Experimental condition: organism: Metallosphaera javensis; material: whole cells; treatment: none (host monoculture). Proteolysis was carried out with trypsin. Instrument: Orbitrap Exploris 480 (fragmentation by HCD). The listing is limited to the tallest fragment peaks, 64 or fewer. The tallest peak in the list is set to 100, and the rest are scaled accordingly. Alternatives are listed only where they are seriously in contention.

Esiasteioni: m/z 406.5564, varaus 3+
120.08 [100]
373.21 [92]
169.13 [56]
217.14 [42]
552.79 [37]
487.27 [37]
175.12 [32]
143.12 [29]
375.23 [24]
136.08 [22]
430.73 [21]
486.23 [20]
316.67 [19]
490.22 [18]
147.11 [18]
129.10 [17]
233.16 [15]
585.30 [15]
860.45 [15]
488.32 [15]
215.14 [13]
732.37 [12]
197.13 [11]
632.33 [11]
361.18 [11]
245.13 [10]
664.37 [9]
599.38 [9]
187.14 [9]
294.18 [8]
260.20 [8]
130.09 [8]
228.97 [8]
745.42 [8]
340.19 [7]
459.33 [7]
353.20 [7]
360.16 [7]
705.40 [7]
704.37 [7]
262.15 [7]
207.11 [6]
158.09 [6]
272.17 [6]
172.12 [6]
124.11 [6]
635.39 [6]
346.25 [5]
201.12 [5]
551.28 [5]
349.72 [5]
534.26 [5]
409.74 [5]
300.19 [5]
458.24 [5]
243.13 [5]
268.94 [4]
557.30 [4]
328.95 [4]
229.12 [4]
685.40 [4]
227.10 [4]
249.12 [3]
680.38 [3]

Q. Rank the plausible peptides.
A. LMLDLK[Methyl]EGER [0.85] / LMLDLKE[Methyl]GER [0.05]
The doubt is over which residue is modified.

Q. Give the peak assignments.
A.
ion	m/z
y1-NH3	158.09
y1	175.12
a2	217.14
b2	245.13
y5++	316.67
internal-MLD	360.16
y3	361.18
y6++	373.21
y7++	430.73
y8++	487.27
y4	490.22
y9++	552.79
y5	632.33
y6	745.42
y7	860.45

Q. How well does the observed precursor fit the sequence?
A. The error is -1.0 ppm relative to the theoretical m/z of 406.5568.